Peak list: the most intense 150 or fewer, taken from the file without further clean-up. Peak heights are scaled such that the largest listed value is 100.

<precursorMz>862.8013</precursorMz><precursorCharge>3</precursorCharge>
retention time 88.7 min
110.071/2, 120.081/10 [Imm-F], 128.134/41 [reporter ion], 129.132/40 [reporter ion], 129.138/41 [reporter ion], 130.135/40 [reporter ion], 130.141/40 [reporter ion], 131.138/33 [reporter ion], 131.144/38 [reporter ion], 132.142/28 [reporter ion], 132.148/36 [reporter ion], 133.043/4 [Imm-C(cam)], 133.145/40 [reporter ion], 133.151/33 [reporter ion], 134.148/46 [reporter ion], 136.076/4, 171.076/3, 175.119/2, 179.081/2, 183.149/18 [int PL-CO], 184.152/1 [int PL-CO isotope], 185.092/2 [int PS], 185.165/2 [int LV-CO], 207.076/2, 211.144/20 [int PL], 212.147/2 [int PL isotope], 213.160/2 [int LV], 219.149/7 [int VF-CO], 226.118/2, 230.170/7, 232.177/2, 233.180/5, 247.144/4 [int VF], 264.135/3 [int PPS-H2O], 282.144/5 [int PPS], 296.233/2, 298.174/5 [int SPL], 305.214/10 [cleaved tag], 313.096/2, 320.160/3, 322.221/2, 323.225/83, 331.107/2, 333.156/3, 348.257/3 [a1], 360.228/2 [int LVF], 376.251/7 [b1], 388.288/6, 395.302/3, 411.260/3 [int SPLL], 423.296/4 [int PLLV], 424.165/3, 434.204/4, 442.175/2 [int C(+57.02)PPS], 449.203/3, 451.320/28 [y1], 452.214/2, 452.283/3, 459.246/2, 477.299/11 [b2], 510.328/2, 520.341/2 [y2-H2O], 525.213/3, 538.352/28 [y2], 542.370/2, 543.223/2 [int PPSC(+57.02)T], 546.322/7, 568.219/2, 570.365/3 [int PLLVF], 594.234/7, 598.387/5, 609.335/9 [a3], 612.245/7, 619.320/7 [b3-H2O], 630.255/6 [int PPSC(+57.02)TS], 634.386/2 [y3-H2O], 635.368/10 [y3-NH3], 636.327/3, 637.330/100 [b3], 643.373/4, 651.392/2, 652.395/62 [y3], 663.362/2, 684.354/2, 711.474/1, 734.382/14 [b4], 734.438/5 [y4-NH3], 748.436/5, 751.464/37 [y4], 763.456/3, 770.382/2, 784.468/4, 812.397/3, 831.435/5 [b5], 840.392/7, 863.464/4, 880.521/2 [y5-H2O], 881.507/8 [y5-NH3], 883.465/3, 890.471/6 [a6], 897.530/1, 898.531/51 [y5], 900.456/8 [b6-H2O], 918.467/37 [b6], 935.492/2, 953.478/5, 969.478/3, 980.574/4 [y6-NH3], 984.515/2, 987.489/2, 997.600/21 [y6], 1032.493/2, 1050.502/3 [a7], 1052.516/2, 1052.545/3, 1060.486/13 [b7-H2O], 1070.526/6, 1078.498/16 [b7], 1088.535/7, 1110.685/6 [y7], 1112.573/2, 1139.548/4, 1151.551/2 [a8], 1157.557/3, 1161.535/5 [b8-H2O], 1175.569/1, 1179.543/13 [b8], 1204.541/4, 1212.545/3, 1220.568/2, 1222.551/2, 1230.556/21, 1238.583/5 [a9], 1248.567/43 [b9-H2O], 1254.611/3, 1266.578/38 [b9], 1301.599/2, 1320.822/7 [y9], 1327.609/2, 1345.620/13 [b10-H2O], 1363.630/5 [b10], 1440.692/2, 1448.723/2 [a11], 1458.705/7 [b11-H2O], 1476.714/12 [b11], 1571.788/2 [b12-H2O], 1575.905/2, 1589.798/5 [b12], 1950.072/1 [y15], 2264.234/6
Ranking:
  (+304.21)-ATC(+57.02)PPSC(+57.02)TSPLLVFVNSK(+304.21) | confident
Monoisotopic mass: 2585.3843 Da | Precursor error: -0.8 ppm | Explained intensity: 79% | Backbone bonds with an ion: 17 of 17 | Precursor neutral mass: 2585.382 Da

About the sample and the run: Sample source (organism): Rattus norvegicus. Experimental condition: material: hippocampus; time: aged (70 weeks old at start); tmt mix: ethanol gavage and water gavage rats; fraction: 18. Cleavage enzyme: trypsin. Mass spectrometer used: Q Exactive HF.